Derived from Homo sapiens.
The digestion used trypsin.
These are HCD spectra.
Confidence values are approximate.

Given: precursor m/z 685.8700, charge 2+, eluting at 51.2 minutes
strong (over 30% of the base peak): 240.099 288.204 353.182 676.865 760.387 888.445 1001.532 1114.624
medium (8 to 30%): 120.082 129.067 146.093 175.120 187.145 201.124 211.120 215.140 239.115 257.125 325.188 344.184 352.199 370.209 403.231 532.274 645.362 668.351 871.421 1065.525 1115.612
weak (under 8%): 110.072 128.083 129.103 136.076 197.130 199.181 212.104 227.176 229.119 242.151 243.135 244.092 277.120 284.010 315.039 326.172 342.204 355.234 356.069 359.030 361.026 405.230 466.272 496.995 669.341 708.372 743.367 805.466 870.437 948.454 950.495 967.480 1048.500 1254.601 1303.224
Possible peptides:
#1 QQLLQDLEDLR: 99%
Mods: none
Monoisotopic mass: 1369.7201 Da
Mass error: +3.9 ppm
Matched intensity: 75%
Protein's organism: Homo sapiens
Annotated peaks: y1 (175.120), int LL-28 (199.181), int DL-28 (201.124), int LE-28 (215.140), int LL (227.176), int DL (229.119), b2-18 (239.115), b2-17 (240.099), int QL (242.151), int LE (243.135), int QD (244.092), b2 (257.125), y2 (288.204), b3-18 (352.199), b3-17 (353.182), int QLL (355.234), b3 (370.209), y3 (403.231), b4-17 (466.272), y4 (532.274), y5 (645.362), prec-18^2 (676.865), b6-18 (708.372), y6-17 (743.367), y6 (760.387), y7-18 (870.437), y7-17 (871.421), y7 (888.445), b8-18 (950.495), y8 (1001.532), b9-18 (1065.525), y9 (1114.624)